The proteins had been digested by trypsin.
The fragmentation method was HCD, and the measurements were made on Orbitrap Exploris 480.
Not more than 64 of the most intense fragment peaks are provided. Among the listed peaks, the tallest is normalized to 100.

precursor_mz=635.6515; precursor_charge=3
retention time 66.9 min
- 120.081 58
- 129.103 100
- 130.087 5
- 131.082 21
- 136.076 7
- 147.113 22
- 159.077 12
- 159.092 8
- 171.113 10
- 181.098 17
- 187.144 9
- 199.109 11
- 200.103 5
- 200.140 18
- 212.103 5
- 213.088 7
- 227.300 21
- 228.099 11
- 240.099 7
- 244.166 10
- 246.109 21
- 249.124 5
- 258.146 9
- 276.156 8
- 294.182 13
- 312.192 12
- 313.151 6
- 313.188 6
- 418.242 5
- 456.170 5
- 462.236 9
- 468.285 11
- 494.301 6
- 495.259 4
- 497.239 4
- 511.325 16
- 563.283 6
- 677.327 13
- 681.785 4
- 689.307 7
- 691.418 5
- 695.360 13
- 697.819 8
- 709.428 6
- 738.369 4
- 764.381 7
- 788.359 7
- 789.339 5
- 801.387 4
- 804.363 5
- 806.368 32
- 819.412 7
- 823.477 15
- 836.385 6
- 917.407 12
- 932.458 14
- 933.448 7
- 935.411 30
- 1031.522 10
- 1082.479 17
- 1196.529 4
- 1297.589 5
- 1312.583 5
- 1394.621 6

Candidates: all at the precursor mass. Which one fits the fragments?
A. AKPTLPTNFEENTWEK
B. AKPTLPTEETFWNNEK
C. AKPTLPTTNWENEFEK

Candidate A: AKPTLPTNFEENTWEK.

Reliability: 0.99
Fragment assignments: 147.113 [y1]; 276.156 [y2]; 462.236 [y3]; 563.283 [y4]; 677.327 [y5]; 806.368 [y6]; 935.411 [y7]; 1082.479 [y8]; 1196.529 [y9]; 1297.589 [y10]; 1394.621 [y11]; 697.819 [y11^2]; 200.140 [b2]; 511.325 [b5]; 709.428 [b7]; 823.477 [b8]; 129.103 [y1-H2O]; 130.087 [y1-NH3]; 258.146 [y2-H2O]; 788.359 [y6-H2O]; 789.339 [y6-NH3]; 917.407 [y7-H2O]; 689.307 [y11-NH3^2]; 494.301 [b5-NH3]; 691.418 [b7-H2O]; 171.113 [int PT-CO]; 181.098 [int PT-H2O]; 199.109 [int PT]; 294.182 [int PTL-H2O]; 312.192 [int PTL]; 313.151 [int PTN]; 120.081 [immonium F]; 159.092 [immonium W]